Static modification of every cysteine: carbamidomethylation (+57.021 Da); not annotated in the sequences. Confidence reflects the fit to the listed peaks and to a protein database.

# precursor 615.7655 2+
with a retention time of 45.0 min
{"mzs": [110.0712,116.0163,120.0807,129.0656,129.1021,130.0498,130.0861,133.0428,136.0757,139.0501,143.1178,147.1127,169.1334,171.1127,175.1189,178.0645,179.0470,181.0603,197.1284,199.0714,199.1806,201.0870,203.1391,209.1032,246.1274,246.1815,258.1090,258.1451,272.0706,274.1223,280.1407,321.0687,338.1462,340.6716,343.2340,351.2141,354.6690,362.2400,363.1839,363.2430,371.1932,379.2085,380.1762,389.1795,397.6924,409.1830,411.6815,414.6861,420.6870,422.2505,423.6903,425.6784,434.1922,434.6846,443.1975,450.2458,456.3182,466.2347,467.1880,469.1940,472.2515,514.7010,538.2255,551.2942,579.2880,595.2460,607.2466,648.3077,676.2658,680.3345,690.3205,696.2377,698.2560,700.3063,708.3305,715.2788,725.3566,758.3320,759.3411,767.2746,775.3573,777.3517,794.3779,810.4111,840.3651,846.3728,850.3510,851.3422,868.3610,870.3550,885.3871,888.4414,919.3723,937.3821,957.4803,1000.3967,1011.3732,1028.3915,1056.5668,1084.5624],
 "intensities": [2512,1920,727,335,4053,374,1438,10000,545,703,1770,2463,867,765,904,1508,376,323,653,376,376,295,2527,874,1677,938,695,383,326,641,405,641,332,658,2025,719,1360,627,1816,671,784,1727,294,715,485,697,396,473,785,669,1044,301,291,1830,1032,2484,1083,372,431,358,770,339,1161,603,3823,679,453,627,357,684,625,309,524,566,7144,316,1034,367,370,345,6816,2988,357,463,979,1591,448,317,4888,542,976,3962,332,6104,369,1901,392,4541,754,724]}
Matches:
  GIAHAEECCLA | 0.99
Modifications: only the fixed ones
Chemical formula: C49H79N15O18S2
Precursor error: -0.4 ppm
Matched intensity: 43%
Bonds covered: 7 of 10
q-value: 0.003
Observed mass: 1229.516 Da
Termini: one end was not made by the enzyme
Labelled peaks:
ion	m/z
H immonium	110.0712
C(cam) immonium	133.0428
a2	143.1178
b2	171.1127
y2	203.1391
internal AHA	280.1407
internal HAE	338.1462
a4	351.2141
b7 2+	354.6690
b4	379.2085
internal AHAE	409.1830
a5	422.2505
b8-H2O 2+	425.6784
b8 2+	434.6846
b5	450.2458
internal HAEE	467.1880
b9 2+	514.7010
a6	551.2942
b6	579.2880
prec-NH3 2+	607.2466
a7	680.3345
b7-H2O	690.3205
b7	708.3305
a8	840.3651
b8-H2O	850.3510
b8	868.3610
a9	1000.3967
b9	1028.3915

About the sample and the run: Protein cleavage by trypsin. Which instrument and fragmentation? Orbitrap Exploris 480 and HCD.